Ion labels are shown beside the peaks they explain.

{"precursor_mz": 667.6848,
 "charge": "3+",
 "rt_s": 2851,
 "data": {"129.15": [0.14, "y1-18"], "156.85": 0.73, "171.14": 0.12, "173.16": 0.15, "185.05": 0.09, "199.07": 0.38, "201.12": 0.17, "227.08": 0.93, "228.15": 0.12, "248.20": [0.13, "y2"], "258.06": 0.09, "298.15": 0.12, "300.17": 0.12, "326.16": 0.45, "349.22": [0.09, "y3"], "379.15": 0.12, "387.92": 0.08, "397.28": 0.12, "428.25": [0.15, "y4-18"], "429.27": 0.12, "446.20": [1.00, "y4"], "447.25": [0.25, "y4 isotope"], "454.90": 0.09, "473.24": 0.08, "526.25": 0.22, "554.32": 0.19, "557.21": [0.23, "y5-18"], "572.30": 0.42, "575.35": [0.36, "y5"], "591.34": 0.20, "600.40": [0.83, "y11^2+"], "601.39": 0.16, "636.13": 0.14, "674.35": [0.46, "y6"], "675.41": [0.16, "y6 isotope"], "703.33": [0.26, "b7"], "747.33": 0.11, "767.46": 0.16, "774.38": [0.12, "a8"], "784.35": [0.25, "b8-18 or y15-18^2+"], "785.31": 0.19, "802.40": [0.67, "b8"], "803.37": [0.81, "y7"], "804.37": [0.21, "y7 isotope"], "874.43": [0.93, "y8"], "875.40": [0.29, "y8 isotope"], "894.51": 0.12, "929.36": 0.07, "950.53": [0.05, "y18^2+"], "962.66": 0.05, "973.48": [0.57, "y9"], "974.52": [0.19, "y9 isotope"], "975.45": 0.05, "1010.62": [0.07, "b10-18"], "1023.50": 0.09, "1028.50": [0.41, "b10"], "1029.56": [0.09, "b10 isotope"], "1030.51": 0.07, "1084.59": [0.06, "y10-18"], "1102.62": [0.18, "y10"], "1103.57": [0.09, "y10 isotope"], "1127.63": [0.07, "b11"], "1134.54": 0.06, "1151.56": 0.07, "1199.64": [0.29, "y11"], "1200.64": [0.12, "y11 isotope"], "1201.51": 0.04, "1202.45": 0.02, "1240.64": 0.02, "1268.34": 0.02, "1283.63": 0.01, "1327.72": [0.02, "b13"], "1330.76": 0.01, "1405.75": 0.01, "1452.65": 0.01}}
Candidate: TEKGLSSVPEVAEVEPTTK
Match confidence: 99%
Modified residues: none
Formula: C86H145N21O33
Calculated monoisotopic mass: 2000.0314 Da
Error: +0.6 ppm
Intensity explained: 59%
Backbone bonds with an ion: 12 of 18
Taxon: Mus musculus
Residues the ladder does not order: E2-S7, T18-K19

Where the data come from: The sample derives from Mus musculus. Recorded for this sample: strain: Swiss; material: brain synaptic membrane fraction; time: postnatal day 15. Enzymatic digestion was performed using trypsin. Spectra were recorded on Orbitrap Fusion using HCD fragmentation. Fragment m/z values are accurate only to about 0.5.